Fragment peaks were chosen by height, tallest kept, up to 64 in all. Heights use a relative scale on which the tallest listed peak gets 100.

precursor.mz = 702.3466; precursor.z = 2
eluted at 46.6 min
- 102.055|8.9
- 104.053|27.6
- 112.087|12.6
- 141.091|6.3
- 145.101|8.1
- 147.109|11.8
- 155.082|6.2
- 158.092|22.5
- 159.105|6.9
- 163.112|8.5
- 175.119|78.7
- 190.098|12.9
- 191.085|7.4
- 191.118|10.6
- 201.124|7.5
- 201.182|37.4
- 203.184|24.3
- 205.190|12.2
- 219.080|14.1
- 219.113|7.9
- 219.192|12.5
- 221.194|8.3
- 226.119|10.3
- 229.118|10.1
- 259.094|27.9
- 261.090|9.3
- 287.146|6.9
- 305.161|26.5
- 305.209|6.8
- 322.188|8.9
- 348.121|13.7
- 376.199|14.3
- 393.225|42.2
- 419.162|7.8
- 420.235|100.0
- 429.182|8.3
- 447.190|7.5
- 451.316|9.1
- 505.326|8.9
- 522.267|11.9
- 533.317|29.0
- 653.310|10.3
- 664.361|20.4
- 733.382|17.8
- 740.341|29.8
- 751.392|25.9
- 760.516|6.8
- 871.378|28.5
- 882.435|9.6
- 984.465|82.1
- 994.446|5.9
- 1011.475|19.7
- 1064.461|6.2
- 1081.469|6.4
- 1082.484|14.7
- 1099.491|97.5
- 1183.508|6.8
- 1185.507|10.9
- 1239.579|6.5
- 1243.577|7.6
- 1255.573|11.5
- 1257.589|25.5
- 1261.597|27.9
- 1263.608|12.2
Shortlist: {"(+304.21)-DLMSMEAFR": "99%"}
Mods: an iTRAQ 8-plex tag on the N-terminus | Elemental formula: C53[13C]7H98N15[15N]O18S2 | Share of listed intensity explained: 59% | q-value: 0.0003 | Protein: Galactokinase (GALK1, A0A8C2RBT0) | Neutral mass: 1402.679 Da | Order taken from the database: none
Peak labels: {"420.24": "b1", "984.47": "y8", "175.12": "y1", "393.23": "y3", "740.34": "y6", "533.32": "b2", "871.38": "y7", "104.05": "immonium M", "305.16": "y2-NH3", "751.39": "b4", "158.09": "y1-NH3", "664.36": "b3", "1011.48": "b6", "733.38": "b4-H2O", "376.20": "y3-NH3", "219.08": "int MS", "348.12": "int SME", "112.09": "immonium R-NH3", "522.27": "y4", "191.12": "int AF-CO", "653.31": "y5", "882.44": "b5", "261.09": "int ME", "102.06": "immonium E", "505.33": "a2", "322.19": "y2", "219.11": "int AF", "419.16": "int SMEA", "191.09": "int MS-CO"}

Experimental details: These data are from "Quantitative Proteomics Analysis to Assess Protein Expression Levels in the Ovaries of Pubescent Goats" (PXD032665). Origin (species): Capra hircus. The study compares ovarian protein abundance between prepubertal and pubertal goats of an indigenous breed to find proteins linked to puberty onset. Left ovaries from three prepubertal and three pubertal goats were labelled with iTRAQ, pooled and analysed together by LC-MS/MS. Conditions of this sample: strain: Anhui white goat; material: ovary; itraq mix: prepubertal and pubertal ovaries. enzyme=trypsin. These spectra were measured on Q Exactive HF.